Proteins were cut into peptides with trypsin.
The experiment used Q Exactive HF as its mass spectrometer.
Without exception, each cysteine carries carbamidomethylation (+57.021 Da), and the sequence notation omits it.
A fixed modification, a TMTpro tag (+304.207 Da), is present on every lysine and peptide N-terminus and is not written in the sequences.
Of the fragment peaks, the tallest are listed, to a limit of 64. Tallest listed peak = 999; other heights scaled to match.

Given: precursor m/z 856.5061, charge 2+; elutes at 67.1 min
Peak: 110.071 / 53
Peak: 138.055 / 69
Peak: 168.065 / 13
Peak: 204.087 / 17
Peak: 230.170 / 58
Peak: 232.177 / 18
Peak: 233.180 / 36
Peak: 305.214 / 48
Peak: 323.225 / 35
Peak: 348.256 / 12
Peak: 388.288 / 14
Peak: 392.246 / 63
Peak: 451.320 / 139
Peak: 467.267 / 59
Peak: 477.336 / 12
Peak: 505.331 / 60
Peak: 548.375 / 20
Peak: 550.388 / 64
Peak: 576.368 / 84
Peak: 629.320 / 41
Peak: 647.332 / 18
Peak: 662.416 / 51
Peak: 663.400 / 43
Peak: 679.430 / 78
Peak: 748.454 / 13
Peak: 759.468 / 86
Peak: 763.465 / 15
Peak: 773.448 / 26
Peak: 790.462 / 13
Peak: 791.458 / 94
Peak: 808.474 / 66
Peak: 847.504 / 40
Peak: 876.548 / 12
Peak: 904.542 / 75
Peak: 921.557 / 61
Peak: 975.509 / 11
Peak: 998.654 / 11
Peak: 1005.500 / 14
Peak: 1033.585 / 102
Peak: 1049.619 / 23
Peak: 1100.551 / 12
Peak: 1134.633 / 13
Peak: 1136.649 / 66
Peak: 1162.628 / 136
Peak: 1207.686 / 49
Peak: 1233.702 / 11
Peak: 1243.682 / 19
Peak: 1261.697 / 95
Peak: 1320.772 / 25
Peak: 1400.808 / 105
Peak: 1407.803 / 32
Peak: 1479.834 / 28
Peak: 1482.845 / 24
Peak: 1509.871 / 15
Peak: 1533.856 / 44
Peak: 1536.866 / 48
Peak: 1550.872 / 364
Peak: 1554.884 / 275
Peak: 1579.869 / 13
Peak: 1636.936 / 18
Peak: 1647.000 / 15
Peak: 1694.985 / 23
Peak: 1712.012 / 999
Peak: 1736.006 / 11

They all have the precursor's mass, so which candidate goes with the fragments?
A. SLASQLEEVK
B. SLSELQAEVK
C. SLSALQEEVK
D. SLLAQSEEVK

Answer: A
Tally of matched b and y ions: 18 for A, 10 for B, 14 for C and 12 for D.

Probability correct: 0.99
Annotated peaks:
tag ion: 305.214
b(1): 392.246
y(1): 451.320
a(2): 477.336
b(2): 505.331
a(3): 548.375
y(2): 550.388
b(3): 576.368
b(4): 663.400
y(3): 679.430
a(5): 763.465
b(5)-H2O: 773.448
y(4)-H2O: 790.462
b(5): 791.458
y(4): 808.474
precursor-H2O²⁺: 847.504
a(6): 876.548
b(6): 904.542
y(5): 921.557
b(7): 1033.585
y(6): 1049.619
a(8): 1134.633
y(7): 1136.649
b(8): 1162.628
y(8): 1207.686
a(9): 1233.702
b(9)-H2O: 1243.682
b(9): 1261.697
y(9): 1320.772
precursor: 1712.012